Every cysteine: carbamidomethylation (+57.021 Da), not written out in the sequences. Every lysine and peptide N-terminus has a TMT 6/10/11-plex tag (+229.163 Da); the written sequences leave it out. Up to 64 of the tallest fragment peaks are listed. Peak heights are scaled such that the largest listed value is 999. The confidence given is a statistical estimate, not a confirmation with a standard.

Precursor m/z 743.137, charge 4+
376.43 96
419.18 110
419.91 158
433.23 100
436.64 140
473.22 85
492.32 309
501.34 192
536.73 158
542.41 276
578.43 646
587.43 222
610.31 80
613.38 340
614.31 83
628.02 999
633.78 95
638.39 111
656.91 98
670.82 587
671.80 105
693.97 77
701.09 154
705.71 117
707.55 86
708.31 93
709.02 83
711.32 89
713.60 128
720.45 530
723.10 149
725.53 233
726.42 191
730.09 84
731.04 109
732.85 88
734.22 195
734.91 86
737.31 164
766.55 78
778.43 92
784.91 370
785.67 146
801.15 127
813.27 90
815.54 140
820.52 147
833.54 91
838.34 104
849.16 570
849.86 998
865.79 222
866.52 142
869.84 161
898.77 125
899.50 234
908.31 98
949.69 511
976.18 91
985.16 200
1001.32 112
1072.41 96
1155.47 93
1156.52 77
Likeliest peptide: GFGFVTYATVEEVDAAMN(+0.98)ARPHK
How sure: strong
Runners-up: none
Chemical formula: C128[13C]8H207N31[15N]2O39S
Share of listed intensity explained: 38%
From protein: Heterogeneous nuclear ribonucleoprotein A1 (Hnrnpa1, P49312)
Protein positions: 56-78
Residues whose order the peaks leave open: G1-F4, T9-V10, M17-A19, P21-H22
Fragment annotation:
  376.43 y1
  610.31 y3
  766.55 y4
  542.41 y7++
  613.38 y9++
  670.82 y10++
  720.45 y11++
  784.91 y12++
  849.86 y13++
  949.69 y15++
  985.16 y16++
  638.39 b4
  737.31 b5
  838.34 b6
  1072.41 b8
  815.54 b13++
  473.22 b3-H2O
  820.52 y5-NH3 or b6-H2O

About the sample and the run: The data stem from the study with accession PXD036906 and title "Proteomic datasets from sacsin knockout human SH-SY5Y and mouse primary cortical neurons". Taxon: Mus musculus. Proteins were proteolysed with trypsin. The spectra were recorded with CID fragmentation. Fragment m/z values are accurate only to about 0.5.